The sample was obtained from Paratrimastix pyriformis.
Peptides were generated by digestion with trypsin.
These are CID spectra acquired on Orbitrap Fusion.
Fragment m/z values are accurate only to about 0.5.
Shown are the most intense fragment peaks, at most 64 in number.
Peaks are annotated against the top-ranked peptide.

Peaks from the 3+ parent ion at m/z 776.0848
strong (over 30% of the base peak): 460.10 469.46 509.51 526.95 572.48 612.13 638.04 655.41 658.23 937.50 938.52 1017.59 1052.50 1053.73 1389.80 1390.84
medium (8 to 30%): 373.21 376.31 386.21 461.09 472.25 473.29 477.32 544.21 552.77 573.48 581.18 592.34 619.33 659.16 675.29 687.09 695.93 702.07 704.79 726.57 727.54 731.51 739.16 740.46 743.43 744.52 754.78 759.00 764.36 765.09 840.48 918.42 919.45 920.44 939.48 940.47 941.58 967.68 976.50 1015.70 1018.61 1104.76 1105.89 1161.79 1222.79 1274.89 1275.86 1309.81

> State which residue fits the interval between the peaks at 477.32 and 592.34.
Here the gap is 115.02, a match for aspartate (D) with its residue mass of 115.03.

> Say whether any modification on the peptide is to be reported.
Yes, the peptide has a TMT 6/10/11-plex tag on the N-terminus, oxidation on M15 and a TMT 6/10/11-plex tag on K18.

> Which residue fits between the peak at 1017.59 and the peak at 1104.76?
The difference is 87.17, which corresponds to serine (S), residue mass 87.03.

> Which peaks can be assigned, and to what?
376.31 is y1 +K(tmt), 477.32 is y2 +T, 592.34 is y3 +D, 840.48 is y5 +TM(ox), 937.50 is y6 +P, 469.46 is y6++, 1052.50 is y7 +D, 526.95 is y7++, 612.13 is y9++ +GL, 655.41 is y10++ +S, 704.79 is y11++ +V, 473.29 is b3 +(tmt)-SGV, 658.23 is b5 +AN, 1017.59 is b8 +LFV, 509.51 is b8++, 1104.76 is b9 +S, 552.77 is b9++, 1161.79 is b10 +G, 638.04 is b11++ +L, 1389.80 is b12 +D, 919.45 is y6-H2O, 572.48 is b10-H2O++, 743.43 is a6, 918.42 is b7 or y15-H2O++, 659.16 is b5 iso1, 938.52 is y6 iso1, 1018.61 is b8 iso1, 1105.89 is b9 iso1

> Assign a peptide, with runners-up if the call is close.
(tmt)-SGVANLFVSGLDPTM(ox)DTK(tmt) - 0.99

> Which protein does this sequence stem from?
Polyadenylate-binding protein (PAPYR_3454, A0ABQ8UML7), residues 622 to 639.